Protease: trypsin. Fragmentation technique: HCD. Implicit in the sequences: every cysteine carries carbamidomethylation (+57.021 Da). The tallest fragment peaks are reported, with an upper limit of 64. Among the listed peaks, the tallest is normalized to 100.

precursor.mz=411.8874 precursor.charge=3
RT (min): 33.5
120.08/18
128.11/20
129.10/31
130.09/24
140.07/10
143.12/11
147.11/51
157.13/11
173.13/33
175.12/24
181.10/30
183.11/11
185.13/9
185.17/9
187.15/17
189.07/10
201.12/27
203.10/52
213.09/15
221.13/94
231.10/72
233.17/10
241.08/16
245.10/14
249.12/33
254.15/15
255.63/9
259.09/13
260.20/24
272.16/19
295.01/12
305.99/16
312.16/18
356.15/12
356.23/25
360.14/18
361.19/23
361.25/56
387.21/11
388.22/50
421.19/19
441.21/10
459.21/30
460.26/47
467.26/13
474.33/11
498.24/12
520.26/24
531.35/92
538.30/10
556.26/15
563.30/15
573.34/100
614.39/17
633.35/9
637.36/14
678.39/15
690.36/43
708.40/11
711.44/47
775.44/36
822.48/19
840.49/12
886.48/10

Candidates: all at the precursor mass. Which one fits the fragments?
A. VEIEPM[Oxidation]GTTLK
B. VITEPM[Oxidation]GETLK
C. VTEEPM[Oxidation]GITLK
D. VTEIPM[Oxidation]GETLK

The answer is C. Ion matches (b and y): 3 for A, 3 for B, 10 for C and 4 for D.

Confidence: firm
Assignments: 129.10 y1-H2O, 130.09 y1-NH3, 147.11 y1, 173.13 a2, 183.11 b2-H2O, 201.12 b2, 254.15 internal-GIT-H2O, 260.20 y2, 272.16 internal-GIT, 312.16 b3-H2O, 356.23 y7-CH4SO^2, 360.14 internal-TEE, 361.25 y3, 388.22 y7^2, 459.21 b4, 474.33 y4, 531.35 y5, 614.39 y6-CH4SO, 678.39 y6, 711.44 y7-CH4SO, 775.44 y7, 840.49 y8-CH4SO, 886.48 y8-H2O